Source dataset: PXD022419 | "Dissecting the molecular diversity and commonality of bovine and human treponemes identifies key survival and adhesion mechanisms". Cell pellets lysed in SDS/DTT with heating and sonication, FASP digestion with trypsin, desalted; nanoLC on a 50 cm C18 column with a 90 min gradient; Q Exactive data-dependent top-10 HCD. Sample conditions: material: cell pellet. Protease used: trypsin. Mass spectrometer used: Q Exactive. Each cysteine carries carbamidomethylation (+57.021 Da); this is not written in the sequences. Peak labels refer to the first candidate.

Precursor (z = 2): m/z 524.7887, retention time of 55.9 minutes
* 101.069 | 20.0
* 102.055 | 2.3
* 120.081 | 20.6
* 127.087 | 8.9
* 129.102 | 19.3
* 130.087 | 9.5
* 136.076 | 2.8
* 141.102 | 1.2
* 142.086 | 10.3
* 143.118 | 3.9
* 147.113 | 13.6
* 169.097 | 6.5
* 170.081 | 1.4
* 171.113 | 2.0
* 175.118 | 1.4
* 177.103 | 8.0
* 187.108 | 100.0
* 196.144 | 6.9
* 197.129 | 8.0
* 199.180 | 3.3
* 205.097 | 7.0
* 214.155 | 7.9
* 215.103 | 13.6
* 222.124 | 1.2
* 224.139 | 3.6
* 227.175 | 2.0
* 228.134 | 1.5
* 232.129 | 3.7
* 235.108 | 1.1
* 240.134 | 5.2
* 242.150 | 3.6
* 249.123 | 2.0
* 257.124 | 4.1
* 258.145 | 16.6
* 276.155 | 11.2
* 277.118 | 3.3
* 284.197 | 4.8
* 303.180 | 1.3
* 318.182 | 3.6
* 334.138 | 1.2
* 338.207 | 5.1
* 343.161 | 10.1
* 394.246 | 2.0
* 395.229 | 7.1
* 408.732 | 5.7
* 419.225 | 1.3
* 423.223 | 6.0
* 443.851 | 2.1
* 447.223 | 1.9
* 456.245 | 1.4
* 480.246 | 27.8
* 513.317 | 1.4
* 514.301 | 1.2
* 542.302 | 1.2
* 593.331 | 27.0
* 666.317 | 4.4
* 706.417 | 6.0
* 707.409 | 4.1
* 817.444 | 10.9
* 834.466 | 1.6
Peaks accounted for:
E immonium 102.06
F immonium 120.08
y1-H2O 129.10
y1-NH3 130.09
int(LG-CO) 143.12
y1 147.11
int(LG) 171.11
int(GF-CO) 177.10
a2 187.11
int(IL-CO) 199.18
int(GF) 205.10
int(QI-CO) 214.16
b2 215.10
int(IL) 227.18
int(VQ) 228.13
int(QI) 242.15
int(FE-CO) 249.12
y2-H2O 258.15
y2 276.16
int(FE) 277.12
int(ILG) 284.20
int(LGF) 318.18
int(GFE) 334.14
b3 343.16
y7-H2O²⁺ 408.73
y3 423.22
int(LGFE) 447.22
b4 456.25
y4 480.25
y5 593.33
y6 706.42
y7-NH3 817.44
y7 834.47
Match: DVQILGFEK (confidence 0.99)
Modifications: none
Precursor error: +2.7 ppm
Share of listed intensity explained: 75%
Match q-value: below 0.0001
Protein match: Nucleotide sugar dehydrogenase (wbpA, A0A0B7GPC0)
Protein positions: 38-46
Observed mass: 1047.563 Da